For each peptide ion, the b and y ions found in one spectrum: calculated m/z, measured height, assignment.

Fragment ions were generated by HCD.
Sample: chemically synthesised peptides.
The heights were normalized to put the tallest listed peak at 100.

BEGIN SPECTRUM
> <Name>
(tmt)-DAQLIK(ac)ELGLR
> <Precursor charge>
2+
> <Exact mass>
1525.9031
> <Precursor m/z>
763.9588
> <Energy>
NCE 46
ProductMz rel. int. ion
544.29    100       b3
175.12    71        y1
345.20    70        b1
657.38    60        b4
416.23    40        b2
458.31    32        y4
770.46    24        b5
1182.72   14        y10
288.20    7         y2
587.35    6         y5
757.46    6         y6
870.54    6         y7
940.57    6         b6
1069.61   4         b7
983.62    3         y8
1111.68   2         y9
END SPECTRUM

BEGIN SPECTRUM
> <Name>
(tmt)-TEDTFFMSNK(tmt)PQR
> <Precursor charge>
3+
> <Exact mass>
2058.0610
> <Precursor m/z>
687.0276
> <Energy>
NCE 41
ProductMz rel. int. ion
175.12    100       y1
575.29    60        b3
676.34    48        b4
823.40    35        b5
400.23    29        y3
970.47    16        b6
958.56    14        y6
1089.60   14        y7
460.26    13        b2
331.22    11        b1
1236.67   10        y8
742.90    6         y10++
1383.74   6         y9
379.25    5         y4++
479.79    5         y6++
618.84    5         y8++
692.37    5         y9++
871.53    5         y5
942.98    5         b12++
1101.51   5         b7
303.18    3         y2
545.31    3         y7++
757.49    3         y4
864.93    3         y12++
1188.54   3         b8
436.27    2         y5++
1302.59   2         b9
END SPECTRUM

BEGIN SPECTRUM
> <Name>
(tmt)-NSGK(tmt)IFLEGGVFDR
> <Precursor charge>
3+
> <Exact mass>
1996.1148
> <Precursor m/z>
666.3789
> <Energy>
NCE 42
ProductMz rel. int. ion
175.12    100       y1
553.34    31        b6++
650.33    29        y6
423.27    25        b4++
479.81    24        b5++
731.43    24        b10++
344.21    19        b1
609.88    12        b7++
702.92    12        b9++
674.41    10        b8++
1039.52   10        y9
431.25    8         b2
779.37    8         y7
892.45    8         y8
488.27    7         b3
290.15    6         y2
1152.60   5         y10
297.16    4         y5++
437.21    4         y3
593.30    4         y5
912.01    4         b13++
780.96    3         b11++
827.46    3         y13++
783.95    2         y12++
845.52    2         b4
536.28    1         y4
755.43    1         y11++
958.61    1         b5
END SPECTRUM

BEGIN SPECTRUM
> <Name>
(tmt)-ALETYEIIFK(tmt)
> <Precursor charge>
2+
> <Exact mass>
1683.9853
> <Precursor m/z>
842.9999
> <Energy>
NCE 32
ProductMz rel. int. ion
523.34    100       y2
301.21    97        b1
376.28    83        y1
543.33    79        b3
414.29    62        b2
636.43    57        y3
936.49    49        b6
644.38    41        b4
1049.57   36        b7
749.51    30        y4
807.45    23        b5
1162.66   20        b8
878.55    19        y5
1142.67   17        y7
1041.62   14        y6
1271.71   7         y8
1384.79   4         y9
1309.72   3         b9
END SPECTRUM

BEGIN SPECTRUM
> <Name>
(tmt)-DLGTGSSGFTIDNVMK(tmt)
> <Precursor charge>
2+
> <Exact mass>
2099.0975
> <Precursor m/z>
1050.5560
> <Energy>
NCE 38
ProductMz rel. int. ion
345.20    100       b1
376.28    70        y1
507.32    66        y2
720.43    66        y4
458.28    34        b2
515.30    32        b3
835.45    25        y5
616.35    23        b4
1051.53   20        b9
1380.68   20        b12
606.38    19        y3
904.46    19        b8
673.37    18        b5
760.40    18        b6
1152.57   17        b10
847.44    15        b7
948.54    12        y6
1049.59   12        y7
1494.73   8         b13
1253.68   7         y9
1265.66   6         b11
1340.71   5         y10
1196.65   4         y8
1484.76   4         y12
1593.80   4         b14
1427.74   3         y11
1642.83   3         y14
1585.81   2         y13
END SPECTRUM

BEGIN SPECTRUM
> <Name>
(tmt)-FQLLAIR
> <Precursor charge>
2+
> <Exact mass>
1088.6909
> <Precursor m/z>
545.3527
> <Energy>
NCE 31
ProductMz rel. int. ion
175.12    100       y1
505.30    38        b2
377.24    20        b1
472.32    9         y4
288.20    6         y2
359.24    6         y3
END SPECTRUM

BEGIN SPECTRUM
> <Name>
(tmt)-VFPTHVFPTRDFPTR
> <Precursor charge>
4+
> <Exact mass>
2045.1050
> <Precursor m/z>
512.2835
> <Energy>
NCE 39
ProductMz rel. int. ion
476.31    100       b2
568.80    82        y9++
618.33    82        y10++
674.41    54        b4
329.24    49        b1
520.29    49        y4
495.26    42        y8++
175.12    30        y1
406.24    23        b5++
686.86    22        y11++
458.24    17        y11+++
373.22    15        y3
455.77    8         b6++
635.31    7         y5
737.38    7         y12++
573.36    6         b3
785.91    4         y13++
509.62    3         b11+++
524.28    3         y13+++
811.47    3         b5
276.17    2         y2
396.21    2         y6++
529.31    2         b7++
187.11    1         y3++
446.74    1         y7++
558.64    1         b12+++
763.92    1         b11++
859.44    1         y14++
989.52    1         y8
END SPECTRUM

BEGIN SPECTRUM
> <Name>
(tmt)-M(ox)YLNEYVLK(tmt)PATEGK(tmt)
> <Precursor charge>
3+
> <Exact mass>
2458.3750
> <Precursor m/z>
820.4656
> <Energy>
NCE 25
ProductMz rel. int. ion
814.96    100       b9++
831.48    80        y6
594.87    16        y7++
651.41    16        y8++
782.48    16        y10++
1042.10   14        y14++
433.30    11        y2
767.40    11        b4
1014.05   11        b13++
904.02    9         y12++
377.21    7         b1
663.39    7         y4
896.44    7         b5
899.00    7         b11++
1158.57   7         b7
376.28    5         y1
562.34    5         y3
653.35    5         b3
700.95    5         y9++
847.00    5         y11++
949.53    5         b12++
960.56    5         y13++
1059.50   5         b6
1188.74   5         y7
1271.65   5         b8
734.42    2         y5
END SPECTRUM

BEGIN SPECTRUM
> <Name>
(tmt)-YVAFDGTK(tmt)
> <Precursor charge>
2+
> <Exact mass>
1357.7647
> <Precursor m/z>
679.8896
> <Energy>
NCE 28
ProductMz rel. int. ion
534.34    100       y3
825.43    73        b5
393.23    40        b1
867.48    36        y6
492.30    31        b2
966.55    24        y7
563.34    23        b3
796.44    18        y5
649.37    17        y4
376.28    12        y1
710.41    9         b4
983.50    6         b7
END SPECTRUM

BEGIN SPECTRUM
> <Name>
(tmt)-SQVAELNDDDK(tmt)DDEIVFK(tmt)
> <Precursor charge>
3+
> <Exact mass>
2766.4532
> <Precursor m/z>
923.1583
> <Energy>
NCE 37
ProductMz rel. int. ion
445.26    100       b2
523.34    99        y2
726.43    95        y8++
376.28    88        y1
744.41    80        b5
544.33    77        b3
622.41    60        y3
317.20    56        b1
615.37    56        b4
783.94    52        y9++
952.47    52        b13++
864.54    49        y5
1016.99   45        b14++
841.46    37        y10++
979.57    31        y6
894.95    30        b12++
857.49    29        b6
1086.56   28        b8
1316.62   27        b10
735.50    26        y4
1201.59   24        b9
1073.53   22        b15++
1112.57   18        y15++
1012.53   16        y13++
1123.07   15        b16++
971.54    14        b7
1094.59   12        y7
955.99    10        y12++
898.97    8         y11++
1077.05   8         y14++
837.44    7         b11++
1162.11   7         y16++
1196.60   7         b17++
1451.85   3         y8
1226.14   2         y17++
1681.90   1         y10
1796.93   1         y11
END SPECTRUM

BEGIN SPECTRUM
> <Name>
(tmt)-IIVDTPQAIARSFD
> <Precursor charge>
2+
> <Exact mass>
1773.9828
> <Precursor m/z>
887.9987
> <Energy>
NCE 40
ProductMz rel. int. ion
343.25    100       b1
670.43    60        b4
456.34    52        b2
1105.56   51        y10
555.41    36        b3
771.48    35        b5
1004.52   21        y9
1432.74   12        y13
1220.59   11        y11
1319.66   9         y12
595.28    8         y5
524.25    6         y4
779.40    6         y7
708.37    5         y6
996.59    5         b7
1067.63   5         b8
704.43    4         b11++
281.11    2         y2
821.48    2         b13++
END SPECTRUM

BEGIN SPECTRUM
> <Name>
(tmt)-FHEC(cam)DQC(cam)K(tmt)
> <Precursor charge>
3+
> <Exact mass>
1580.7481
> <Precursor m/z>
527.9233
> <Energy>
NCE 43
ProductMz rel. int. ion
514.30    100       b2
377.24    90        b1
376.28    78        y1
536.31    70        y2
257.65    56        b2++
322.17    42        b3++
643.34    34        b3
459.70    33        b5++
664.36    21        y3
402.19    17        b4++
779.39    10        y4
918.40    10        b5
268.66    4         y2++
939.42    4         y5
523.73    3         b6++
803.37    3         b4
END SPECTRUM

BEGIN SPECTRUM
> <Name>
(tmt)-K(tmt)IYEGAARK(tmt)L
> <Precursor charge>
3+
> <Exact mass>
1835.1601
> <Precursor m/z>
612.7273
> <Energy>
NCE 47
ProductMz rel. int. ion
587.43    100       b1
489.36    75        y2
422.78    71        y6++
294.22    52        b1++
496.81    44        b4++
844.56    39        y6
700.51    38        b2
525.32    37        b5++
1136.66   35        y8
560.84    33        b6++
350.76    32        b2++
1120.68   26        b6
1249.75   21        y9
992.62    20        b4
596.36    18        b7++
1191.71   17        b7
863.58    16        b3
1049.64   14        b5
568.83    13        y8++
973.60    13        y7
674.41    11        b8++
1347.81   10        b8
625.38    9         y9++
645.46    9         y3
132.10    5         y1
END SPECTRUM

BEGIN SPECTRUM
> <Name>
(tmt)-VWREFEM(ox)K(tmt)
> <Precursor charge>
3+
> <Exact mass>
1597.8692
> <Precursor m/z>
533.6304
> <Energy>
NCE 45
ProductMz rel. int. ion
329.24    100       b1
376.28    80        y1
515.32    49        b2
336.21    38        b3++
538.79    22        b6++
400.73    21        b4++
474.27    14        b5++
1076.57   9         b6
947.53    5         b5
523.31    4         y2
652.35    3         y3
671.42    3         b3
800.46    3         b4
END SPECTRUM